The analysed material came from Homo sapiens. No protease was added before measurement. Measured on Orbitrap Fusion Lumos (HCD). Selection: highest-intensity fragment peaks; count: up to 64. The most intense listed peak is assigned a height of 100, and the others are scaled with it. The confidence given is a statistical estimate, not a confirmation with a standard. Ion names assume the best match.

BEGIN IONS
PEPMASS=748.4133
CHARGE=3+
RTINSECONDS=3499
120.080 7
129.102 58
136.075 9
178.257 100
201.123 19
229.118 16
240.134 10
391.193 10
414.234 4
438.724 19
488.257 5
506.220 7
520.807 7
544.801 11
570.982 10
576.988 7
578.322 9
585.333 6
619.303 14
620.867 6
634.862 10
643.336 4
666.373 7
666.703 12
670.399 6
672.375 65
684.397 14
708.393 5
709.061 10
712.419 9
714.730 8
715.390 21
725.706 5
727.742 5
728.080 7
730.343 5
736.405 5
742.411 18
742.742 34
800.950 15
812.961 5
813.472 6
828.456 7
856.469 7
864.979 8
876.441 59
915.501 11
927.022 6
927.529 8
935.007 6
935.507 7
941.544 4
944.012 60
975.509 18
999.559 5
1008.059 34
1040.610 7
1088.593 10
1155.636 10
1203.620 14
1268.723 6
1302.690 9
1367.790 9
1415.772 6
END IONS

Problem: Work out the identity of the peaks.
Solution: 391.193 -> y3, 506.220 -> y4, 619.303 -> y5, 876.441 -> y7, 438.724 -> y7++, 975.509 -> y8, 488.257 -> y8++, 1088.593 -> y9, 544.801 -> y9++, 1203.620 -> y10, 1302.690 -> y11, 1415.772 -> y12, 708.393 -> y12++, 800.950 -> y14++, 864.979 -> y15++, 915.501 -> y16++, 944.012 -> y17++, 1008.059 -> y18++, 672.375 -> y18+++, 715.390 -> y19+++, 229.118 -> b2, 414.234 -> b4, 643.336 -> b6, 828.456 -> b8, 941.544 -> b9, 1040.610 -> b10, 520.807 -> b10++, 1155.636 -> b11, 578.322 -> b11++, 1268.723 -> b12, 634.862 -> b12++, 1367.790 -> b13, 684.397 -> b13++, 812.961 -> b15++, 927.022 -> b17++, 730.343 -> y6-H2O, 856.469 -> y15-NH3++, 935.007 -> y17-H2O++, 935.507 -> y17-NH3++, 201.123 -> a2, 742.411 -> parent-H2O+++, 742.742 -> parent-NH3+++, 927.529 -> b17++ isotope

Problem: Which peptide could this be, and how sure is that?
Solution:
  VEKGTQGKIVDLVKELDRDT (secure, 99%)